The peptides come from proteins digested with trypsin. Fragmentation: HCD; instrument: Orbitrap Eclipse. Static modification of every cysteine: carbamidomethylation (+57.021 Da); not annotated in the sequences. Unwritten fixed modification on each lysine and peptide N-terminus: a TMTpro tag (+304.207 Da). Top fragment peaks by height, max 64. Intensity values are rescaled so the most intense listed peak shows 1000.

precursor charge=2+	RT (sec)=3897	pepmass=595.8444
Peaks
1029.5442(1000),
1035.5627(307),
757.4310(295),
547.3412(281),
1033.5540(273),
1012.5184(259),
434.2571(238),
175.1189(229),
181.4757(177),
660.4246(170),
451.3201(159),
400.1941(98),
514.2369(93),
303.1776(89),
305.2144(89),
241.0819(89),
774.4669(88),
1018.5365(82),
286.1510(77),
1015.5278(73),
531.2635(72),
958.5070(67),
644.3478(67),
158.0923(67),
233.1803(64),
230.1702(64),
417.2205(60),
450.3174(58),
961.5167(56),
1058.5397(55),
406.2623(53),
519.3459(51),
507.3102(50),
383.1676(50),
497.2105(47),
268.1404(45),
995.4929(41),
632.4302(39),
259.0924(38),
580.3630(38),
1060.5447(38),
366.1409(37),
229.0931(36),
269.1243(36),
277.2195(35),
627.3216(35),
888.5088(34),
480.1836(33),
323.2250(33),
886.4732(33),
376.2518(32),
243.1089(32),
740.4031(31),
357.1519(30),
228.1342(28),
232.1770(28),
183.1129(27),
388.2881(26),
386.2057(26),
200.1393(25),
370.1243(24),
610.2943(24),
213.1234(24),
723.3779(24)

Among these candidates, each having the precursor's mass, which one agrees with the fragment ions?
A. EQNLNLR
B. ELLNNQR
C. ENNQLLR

Candidate B. Counting the matched b and y ions gives 3 for A, 11 for B and 3 for C.

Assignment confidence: 99%
Fragment annotation:
m/z 175.1189: y1
m/z 303.1776: y2
m/z 417.2205: y3
m/z 531.2635: y4
m/z 644.3478: y5
m/z 757.4310: y6
m/z 434.2571: b1
m/z 547.3412: b2
m/z 660.4246: b3
m/z 774.4669: b4
m/z 888.5088: b5
m/z 158.0923: y1-NH3
m/z 286.1510: y2-NH3
m/z 400.1941: y3-NH3
m/z 514.2369: y4-NH3
m/z 627.3216: y5-NH3
m/z 740.4031: y6-NH3
m/z 406.2623: a1
m/z 519.3459: a2
m/z 632.4302: a3
m/z 357.1519: int(NNQ)
m/z 305.2144: tag ion